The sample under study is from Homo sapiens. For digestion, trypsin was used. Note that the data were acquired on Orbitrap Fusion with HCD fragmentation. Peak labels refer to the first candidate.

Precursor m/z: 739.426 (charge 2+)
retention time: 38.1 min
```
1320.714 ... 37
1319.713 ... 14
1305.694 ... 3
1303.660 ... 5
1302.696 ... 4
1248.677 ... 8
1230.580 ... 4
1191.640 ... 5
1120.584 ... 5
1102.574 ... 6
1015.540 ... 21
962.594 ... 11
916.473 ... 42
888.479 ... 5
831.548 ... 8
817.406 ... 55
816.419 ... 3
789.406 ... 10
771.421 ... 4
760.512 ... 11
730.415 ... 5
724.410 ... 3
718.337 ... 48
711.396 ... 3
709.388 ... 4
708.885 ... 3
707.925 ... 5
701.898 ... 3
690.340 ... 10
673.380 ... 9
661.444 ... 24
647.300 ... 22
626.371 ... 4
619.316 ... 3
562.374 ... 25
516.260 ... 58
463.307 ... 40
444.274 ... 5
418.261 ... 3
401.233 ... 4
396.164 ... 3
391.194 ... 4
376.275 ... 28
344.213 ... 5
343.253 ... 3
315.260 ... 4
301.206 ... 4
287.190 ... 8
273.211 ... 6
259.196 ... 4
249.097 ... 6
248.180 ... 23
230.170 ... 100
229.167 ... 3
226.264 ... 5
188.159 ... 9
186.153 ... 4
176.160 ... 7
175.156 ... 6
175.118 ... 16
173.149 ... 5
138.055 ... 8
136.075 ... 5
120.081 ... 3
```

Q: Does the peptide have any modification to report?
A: Modified: yes (a TMT 6/10/11-plex tag on the N-terminus and a TMT 6/10/11-plex tag on K11).

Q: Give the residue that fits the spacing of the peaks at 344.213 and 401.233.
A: A residue mass of 57.021, that of glycine (G), matches the observed gap of 57.020.

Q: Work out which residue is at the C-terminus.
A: K, that is, lysine.

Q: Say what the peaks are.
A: 376.28 is y(1) | 463.31 is y(2) | 562.37 is y(3) | 661.44 is y(4) | 760.51 is y(5) | 831.55 is y(6) | 962.59 is y(7) | 287.19 is b(1) | 344.21 is b(2) | 401.23 is b(3) | 516.26 is b(4) | 647.30 is b(5) | 718.34 is b(6) | 817.41 is b(7) | 916.47 is b(8) | 1015.54 is b(9) | 1102.57 is b(10) | 259.20 is a(1) | 690.34 is a(6) | 789.41 is a(7) | 888.48 is a(8) | 730.42 is parent-H2O++ | 230.17 is tag ion

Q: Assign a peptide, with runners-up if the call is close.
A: [TMT6plex]-GGGDMAVVVSK[TMT6plex], confident

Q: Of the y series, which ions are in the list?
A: y1, y2, y3, y4, y5, y6 and y7.

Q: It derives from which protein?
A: Tudor and KH domain-containing protein (TDRKH, Q9Y2W6), residues 257 to 267.

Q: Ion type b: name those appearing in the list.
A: b1, b2, b3, b4, b5, b6, b7, b8, b9 and b10.

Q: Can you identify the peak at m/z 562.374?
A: What appears at m/z 562.374 is y(3), namely the last 3 residues (VSK), charge 1+.